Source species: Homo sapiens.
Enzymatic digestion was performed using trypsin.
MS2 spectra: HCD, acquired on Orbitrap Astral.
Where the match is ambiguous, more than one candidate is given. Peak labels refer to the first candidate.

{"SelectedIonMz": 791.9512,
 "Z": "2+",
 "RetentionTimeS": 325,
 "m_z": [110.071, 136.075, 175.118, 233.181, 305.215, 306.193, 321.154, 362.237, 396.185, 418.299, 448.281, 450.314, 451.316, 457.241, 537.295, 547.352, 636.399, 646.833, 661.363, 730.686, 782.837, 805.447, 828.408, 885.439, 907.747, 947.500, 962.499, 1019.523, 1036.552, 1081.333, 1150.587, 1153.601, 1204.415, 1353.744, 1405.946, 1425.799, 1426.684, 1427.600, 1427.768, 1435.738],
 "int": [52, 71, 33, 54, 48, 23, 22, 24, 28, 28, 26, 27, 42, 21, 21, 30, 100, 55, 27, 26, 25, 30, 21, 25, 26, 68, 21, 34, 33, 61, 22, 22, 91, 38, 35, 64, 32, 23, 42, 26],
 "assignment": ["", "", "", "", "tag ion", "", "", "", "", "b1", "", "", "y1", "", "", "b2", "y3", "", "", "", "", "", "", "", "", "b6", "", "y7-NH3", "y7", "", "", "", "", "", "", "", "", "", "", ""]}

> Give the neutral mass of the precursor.
A neutral mass of 1581.888 Da follows from (m/z − 1.00728) × 2.

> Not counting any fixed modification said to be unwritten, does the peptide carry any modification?
Yes. On the peptide: a TMTpro tag on the N-terminus and a TMTpro tag on K9.

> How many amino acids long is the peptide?
9 residues.

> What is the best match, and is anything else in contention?
(+304.21)-LEDLGDGQK(+304.21)
Match confidence: 95%